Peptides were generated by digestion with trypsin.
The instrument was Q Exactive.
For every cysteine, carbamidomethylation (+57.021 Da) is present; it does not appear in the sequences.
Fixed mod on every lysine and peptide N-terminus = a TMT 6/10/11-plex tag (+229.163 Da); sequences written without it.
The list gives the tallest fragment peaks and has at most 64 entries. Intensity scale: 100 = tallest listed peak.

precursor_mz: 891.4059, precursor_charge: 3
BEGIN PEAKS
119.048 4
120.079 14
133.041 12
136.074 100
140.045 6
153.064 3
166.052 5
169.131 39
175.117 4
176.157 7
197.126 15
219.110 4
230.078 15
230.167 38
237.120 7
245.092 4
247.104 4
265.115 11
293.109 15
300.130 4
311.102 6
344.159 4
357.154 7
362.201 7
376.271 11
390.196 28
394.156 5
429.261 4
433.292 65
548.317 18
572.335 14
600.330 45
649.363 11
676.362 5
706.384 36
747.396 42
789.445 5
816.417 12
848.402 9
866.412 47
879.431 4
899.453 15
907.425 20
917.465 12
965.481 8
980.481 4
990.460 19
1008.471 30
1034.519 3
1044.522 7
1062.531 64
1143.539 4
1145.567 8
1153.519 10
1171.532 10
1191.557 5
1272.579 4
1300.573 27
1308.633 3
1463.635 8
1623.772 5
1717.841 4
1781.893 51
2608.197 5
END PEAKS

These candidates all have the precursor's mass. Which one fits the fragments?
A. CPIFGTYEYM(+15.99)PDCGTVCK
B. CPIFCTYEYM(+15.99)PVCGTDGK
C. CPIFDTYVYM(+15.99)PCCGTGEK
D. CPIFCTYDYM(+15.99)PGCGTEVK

(B)
Matching the b and y ions to the spectrum gives 4 for A, 16 for B, 4 for C and 7 for D.

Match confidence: 0.99
Peak identities: 120.079 (imm. F), 133.041 (imm. C(cam)), 136.074 (imm. Y), 169.131 (PV-CO internal), 197.126 (PV internal), 230.167 (whole tag), 237.120 (TY-CO internal), 245.092 (M(+15.99)P internal), 247.104 (TY-H2O internal), 265.115 (TY internal), 293.109 (YE internal), 311.102 (YM(+15.99) internal), 344.159 (M(+15.99)PV internal), 357.154 (PVC internal), 362.201 (a1+), 376.271 (y1+), 390.196 (b1+), 394.156 (TYE internal), 433.292 (y2+), 548.317 (y3+), 572.335 (a3+), 600.330 (b3+), 649.363 (y4+), 706.384 (y5+), 747.396 (b4+), 848.402 (y6-H2O+), 866.412 (y6+), 879.431 (a5+), 907.425 (b5+), 965.481 (y7+), 980.481 (a6+), 990.460 (b6-H2O+), 1008.471 (b6+), 1044.522 (y8-H2O+), 1062.531 (y8+), 1143.539 (a7+), 1145.567 (y9-CH4SO+), 1153.519 (b7-H2O+), 1171.532 (b7+), 1191.557 (y9-H2O+), 1272.579 (a8+), 1300.573 (b8+), 1308.633 (y10-CH4SO+), 1463.635 (b9+)